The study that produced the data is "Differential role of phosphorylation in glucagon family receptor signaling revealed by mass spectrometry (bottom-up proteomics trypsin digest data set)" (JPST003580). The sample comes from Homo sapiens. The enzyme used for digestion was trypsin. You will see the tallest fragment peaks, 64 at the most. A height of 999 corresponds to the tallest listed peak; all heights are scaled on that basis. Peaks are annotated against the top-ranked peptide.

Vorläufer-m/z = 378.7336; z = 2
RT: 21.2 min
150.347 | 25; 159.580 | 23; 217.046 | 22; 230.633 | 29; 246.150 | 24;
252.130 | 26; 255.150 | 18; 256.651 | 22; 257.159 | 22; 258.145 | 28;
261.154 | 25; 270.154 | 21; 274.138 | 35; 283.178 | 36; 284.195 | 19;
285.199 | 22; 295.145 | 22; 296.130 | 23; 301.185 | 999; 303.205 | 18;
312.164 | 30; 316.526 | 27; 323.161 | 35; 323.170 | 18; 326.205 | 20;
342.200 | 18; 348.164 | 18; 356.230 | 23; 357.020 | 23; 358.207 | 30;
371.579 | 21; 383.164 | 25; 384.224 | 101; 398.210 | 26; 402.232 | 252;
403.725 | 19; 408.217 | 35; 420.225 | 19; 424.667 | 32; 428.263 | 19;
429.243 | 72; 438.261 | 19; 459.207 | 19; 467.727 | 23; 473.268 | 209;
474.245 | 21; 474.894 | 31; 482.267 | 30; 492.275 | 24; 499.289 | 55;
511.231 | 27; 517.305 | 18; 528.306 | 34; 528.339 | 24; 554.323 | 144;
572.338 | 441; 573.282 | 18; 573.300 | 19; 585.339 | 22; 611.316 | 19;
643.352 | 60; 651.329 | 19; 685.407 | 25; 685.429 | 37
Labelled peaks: 301.185: y3 | 402.232: y4 | 473.268: y5 | 572.338: y6 | 284.195: b3 | 384.224: y4-H2O | 554.323: y6-H2O
Ranking:
#1 ALVATPGK: 0.99
Molecular formula: C34H61N9O10; Monoisotopic mass: 755.4541 Da; Mass error: -2.0 ppm; Explained intensity: 59%; Cleavages seen: 4 of 7; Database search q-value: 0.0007